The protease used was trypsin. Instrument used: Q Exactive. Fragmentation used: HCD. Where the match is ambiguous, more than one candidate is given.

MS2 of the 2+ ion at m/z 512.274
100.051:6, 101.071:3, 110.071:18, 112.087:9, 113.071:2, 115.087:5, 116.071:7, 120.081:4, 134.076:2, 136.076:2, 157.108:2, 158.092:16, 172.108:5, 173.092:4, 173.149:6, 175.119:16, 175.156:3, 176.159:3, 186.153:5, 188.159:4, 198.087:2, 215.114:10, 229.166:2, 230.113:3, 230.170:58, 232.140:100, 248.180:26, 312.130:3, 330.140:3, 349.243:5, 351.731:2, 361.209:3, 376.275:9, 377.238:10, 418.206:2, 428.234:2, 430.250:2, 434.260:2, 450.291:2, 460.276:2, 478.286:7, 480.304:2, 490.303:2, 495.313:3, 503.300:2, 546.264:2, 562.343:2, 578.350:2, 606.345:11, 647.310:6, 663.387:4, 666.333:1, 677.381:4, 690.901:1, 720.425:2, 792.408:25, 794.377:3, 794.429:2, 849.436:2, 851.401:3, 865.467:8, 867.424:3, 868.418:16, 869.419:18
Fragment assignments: [(101.07, "immonium Q"), (112.09, "immonium R-17"), (120.08, "immonium F"), (157.11, "y1-18"), (158.09, "y1-17"), (175.12, "y1"), (215.11, "y2-17"), (230.11, "int. TQ"), (230.17, "tag ion"), (232.14, "y2"), (330.14, "y3-17"), (349.24, "a1"), (377.24, "b1"), (418.21, "y4"), (450.29, "a2"), (460.28, "b2-18"), (478.29, "b2"), (546.26, "y5"), (578.35, "a3"), (606.35, "b3"), (647.31, "y6"), (677.38, "b4"), (792.41, "b5"), (849.44, "b6")]
Peptide call: [TMT6plex]-FTQADGR
Assignment confidence: 0.99
Modified residues: a TMT 6/10/11-plex tag on the N-terminus
Theoretical neutral mass: 1022.5348 Da
Backbone bonds with an ion: 6 of 6
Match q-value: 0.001
Stretches of unproven order: none